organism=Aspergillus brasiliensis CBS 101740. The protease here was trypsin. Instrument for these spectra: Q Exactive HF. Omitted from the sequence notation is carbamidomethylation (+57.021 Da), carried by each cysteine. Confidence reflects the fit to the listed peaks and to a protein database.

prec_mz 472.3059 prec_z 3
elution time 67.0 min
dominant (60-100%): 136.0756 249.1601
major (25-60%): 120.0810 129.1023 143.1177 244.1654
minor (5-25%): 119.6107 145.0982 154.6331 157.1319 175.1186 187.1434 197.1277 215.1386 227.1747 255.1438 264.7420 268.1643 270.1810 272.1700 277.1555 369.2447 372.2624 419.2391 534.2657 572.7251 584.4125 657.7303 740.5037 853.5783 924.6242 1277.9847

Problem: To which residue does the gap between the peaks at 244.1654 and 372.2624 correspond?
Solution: A residue mass of 128.0950, that of lysine (K), matches the observed gap of 128.0970.

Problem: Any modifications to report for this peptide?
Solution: No.

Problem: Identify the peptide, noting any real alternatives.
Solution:
#1 YLLTALGVLVKPK (confident, 99%)

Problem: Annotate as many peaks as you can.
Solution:
244.1654  y(2)
372.2624  y(3)
584.4125  y(5)
740.5037  y(7)
924.6242  y(9)
277.1555  b(2)
129.1023  y(1)-H2O
249.1601  a(2)
187.1434  int LT-CO
197.1277  int LT-H2O
215.1386  int LT
227.1747  int LL
270.1810  int LGV
136.0756  imm. Y

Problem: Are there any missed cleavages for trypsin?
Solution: None.

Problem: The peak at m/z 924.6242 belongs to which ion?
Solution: Assignment for m/z 924.6242: y(9), i.e. the last 9 residues (ALGVLVKPK), charge 1+.

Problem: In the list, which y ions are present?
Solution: y2, y3, y5, y7 and y9.

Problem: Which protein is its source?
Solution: FAD/NAD(P)-binding domain-containing protein (ASPBRDRAFT_136090, A0A1L9U6X5), residues 135 to 147.